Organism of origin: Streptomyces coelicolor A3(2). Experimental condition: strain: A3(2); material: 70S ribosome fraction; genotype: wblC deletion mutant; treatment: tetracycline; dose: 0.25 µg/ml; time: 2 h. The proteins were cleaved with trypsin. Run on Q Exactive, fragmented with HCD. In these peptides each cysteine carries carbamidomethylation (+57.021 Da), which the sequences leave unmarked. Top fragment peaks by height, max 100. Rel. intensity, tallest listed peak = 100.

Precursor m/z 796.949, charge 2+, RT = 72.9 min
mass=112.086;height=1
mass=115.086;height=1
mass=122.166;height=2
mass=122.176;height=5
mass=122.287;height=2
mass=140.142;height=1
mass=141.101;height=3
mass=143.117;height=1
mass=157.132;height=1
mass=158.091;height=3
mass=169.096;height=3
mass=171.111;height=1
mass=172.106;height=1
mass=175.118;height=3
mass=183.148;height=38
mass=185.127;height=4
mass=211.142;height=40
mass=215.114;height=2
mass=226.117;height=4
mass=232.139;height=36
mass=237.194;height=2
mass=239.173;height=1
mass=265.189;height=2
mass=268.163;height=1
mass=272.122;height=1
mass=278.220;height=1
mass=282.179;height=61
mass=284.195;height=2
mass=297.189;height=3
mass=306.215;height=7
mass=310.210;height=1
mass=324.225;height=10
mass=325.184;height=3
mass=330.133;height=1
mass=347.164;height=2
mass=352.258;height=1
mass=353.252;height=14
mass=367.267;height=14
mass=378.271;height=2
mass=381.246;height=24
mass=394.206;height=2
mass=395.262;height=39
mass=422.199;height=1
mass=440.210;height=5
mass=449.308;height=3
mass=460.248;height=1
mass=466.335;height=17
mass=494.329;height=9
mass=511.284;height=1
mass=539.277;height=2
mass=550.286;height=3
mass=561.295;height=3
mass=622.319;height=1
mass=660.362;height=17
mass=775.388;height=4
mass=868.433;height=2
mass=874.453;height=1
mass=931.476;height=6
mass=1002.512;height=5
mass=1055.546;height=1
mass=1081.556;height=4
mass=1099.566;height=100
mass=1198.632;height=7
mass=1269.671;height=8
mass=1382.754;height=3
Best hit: LPIAVPAGVDVTIDGR
Confidence in the match: 99%
PTMs: none | Formula: C71H121N19O22 | Intensity explained: 91% | Cleavages seen: 14 of 15 | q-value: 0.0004 | Source protein: Large ribosomal subunit protein uL6 (rplF, P46786) | Position in protein: 7-22
Peaks accounted for: y1 = 175.118, y2 = 232.139, y3 = 347.164, y4 = 460.248, y5 = 561.295, y6 = 660.362, y7 = 775.388, y8 = 874.453, y9 = 931.476, y10 = 1002.512, y11 = 1099.566, y11++ = 550.286, y12 = 1198.632, y13 = 1269.671, y14 = 1382.754, b2 = 211.142, b3 = 324.225, b4 = 395.262, b5 = 494.329, y1-NH3 = 158.091, y2-NH3 = 215.114, y11-H2O = 1081.556, b3-H2O = 306.215, a2 = 183.148, a4 = 367.267, a5 = 466.335, internal PA-CO = 141.101, internal AV-CO = 143.117, internal IA-CO = 157.132, internal PA = 169.096, internal AV = 171.111, internal IA = 185.127, internal PAG = 226.117, internal AVP = 268.163, internal GVD = 272.122, internal PIA = 282.179, internal IAV = 284.195, internal VPAG = 325.184, internal PIAV = 381.246, internal PAGVD = 440.210, internal PAGVDV = 539.277, R-NH3 immonium = 112.086